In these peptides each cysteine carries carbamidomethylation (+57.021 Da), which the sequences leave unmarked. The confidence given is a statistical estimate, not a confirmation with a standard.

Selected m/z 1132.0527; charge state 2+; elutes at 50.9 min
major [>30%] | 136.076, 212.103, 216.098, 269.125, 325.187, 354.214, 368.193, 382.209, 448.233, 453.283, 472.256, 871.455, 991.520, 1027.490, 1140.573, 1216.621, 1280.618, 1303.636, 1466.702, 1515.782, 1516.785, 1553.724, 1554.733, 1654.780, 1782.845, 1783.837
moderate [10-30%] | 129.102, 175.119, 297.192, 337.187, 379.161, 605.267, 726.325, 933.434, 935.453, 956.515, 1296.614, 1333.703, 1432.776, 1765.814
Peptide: VPNGIQTSYYISTIYDLCR (prob. 99%)
Chemical formula: C101H155N25O32S
Calculated monoisotopic mass: 2262.0991 Da
Bond coverage: 11 of 18
Residues the ladder does not order: V1-G4, S12-I14, Y15-D16, L17-C18
Ion assignments:
175.12	y1+
448.23	y3+
726.33	y5+
1027.49	y8+
1140.57	y9+
1303.64	y10+
1466.70	y11+
1553.72	y12+
1654.78	y13+
1782.85	y14+
368.19	b4+
1765.81	y14-NH3+
269.13	internal PNG
382.21	internal PNGI
136.08	Y immonium
1554.73	y12+ 13C
1783.84	y14+ 13C

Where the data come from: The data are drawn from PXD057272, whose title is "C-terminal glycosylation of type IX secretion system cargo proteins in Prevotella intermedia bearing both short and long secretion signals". The sample under study is from Prevotella intermedia ATCC 25611 = DSM 20706. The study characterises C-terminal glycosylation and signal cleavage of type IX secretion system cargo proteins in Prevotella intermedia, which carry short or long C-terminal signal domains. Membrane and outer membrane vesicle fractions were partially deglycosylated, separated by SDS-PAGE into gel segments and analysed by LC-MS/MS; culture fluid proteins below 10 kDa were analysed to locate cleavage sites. Conditions of this sample: strain: ATCC 25611; medium: brain-heart infusion and tryptic soy broth with hemin, vitamin K and cysteine; time: 24 h growth. Protease used: trypsin. The mass spectrometer used for acquisition was Orbitrap Fusion Lumos.